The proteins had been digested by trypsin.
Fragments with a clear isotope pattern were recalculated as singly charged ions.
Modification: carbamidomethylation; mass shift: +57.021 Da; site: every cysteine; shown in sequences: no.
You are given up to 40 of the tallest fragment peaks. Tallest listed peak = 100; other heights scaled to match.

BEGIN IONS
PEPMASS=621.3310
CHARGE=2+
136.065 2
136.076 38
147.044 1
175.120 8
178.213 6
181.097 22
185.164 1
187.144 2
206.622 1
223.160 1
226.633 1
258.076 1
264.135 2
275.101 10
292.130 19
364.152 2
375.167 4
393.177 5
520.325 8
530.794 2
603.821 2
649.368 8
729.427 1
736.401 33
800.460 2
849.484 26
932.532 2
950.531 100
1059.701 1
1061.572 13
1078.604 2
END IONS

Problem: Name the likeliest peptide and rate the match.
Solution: YQTLSEFVVR - very strong, 99%

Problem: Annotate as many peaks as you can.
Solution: y1+ +R (175.120), y4+ +FVV (520.325), y5+ +E (649.368), y6+ +S (736.401), y7+ +L (849.484), y8+ +T (950.531), b2+ +YQ (292.130), b3+ +T (393.177), y9-NH3+ (1061.572), y9-H2O++ (530.794), b2-NH3+ (275.101), b3-H2O+ (375.167), a2+ (264.135), int SEF (364.152), imm(Y) (136.076)

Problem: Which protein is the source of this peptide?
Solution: Probable 28S rRNA (Cytosine-C(5))-methyltransferase (LOC113504472, A0A7E5WP81, Trichoplusia ni), residues 265 to 274.

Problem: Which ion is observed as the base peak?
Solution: For m/z 950.531, the assignment is y8+: the last 8 residues (TLSEFVVR), charge 1+.

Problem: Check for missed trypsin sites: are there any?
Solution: None.